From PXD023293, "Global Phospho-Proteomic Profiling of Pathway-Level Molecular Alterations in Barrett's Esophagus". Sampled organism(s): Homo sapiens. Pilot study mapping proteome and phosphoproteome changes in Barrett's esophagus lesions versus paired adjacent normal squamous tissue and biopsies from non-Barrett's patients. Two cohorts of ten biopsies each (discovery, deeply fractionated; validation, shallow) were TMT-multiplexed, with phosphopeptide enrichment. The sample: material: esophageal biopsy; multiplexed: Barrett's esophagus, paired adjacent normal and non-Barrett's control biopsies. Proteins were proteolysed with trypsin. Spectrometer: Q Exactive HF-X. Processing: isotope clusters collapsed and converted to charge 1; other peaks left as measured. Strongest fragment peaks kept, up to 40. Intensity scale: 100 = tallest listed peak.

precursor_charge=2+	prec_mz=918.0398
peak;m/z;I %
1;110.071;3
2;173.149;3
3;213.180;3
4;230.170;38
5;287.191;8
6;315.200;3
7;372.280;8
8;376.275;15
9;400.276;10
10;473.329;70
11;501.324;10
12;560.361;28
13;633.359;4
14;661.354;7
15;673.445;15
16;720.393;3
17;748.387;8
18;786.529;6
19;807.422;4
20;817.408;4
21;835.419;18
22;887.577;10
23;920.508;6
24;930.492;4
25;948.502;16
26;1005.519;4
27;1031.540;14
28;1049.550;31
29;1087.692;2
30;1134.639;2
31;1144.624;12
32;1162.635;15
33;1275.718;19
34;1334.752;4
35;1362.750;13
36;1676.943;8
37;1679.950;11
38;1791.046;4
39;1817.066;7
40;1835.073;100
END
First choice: (tmt)-GLTC(cam)SSITILSPK(tmt)
Posterior probability: 0.99
Alternative assignments: n/a
Theoretical neutral mass: 1834.0640 Da
Error: +0.6 ppm
Explained intensity: 92%
Stretches of unproven order: none
Matched peaks:
- 230.170: intact tag
- 287.191: b1
- 372.280: a2
- 376.275: y1
- 400.276: b2
- 473.329: y2
- 501.324: b3
- 560.361: y3
- 633.359: a4
- 661.354: b4
- 673.445: y4
- 720.393: a5
- 748.387: b5
- 786.529: y5
- 807.422: a6
- 817.408: b6-H2O
- 835.419: b6
- 887.577: y6
- 920.508: a7
- 930.492: b7-H2O
- 948.502: b7
- 1031.540: b8-H2O
- 1049.550: b8
- 1087.692: y8
- 1134.639: a9
- 1144.624: b9-H2O
- 1162.635: b9
- 1275.718: b10
- 1334.752: y10
- 1362.750: b11
- 1835.073: p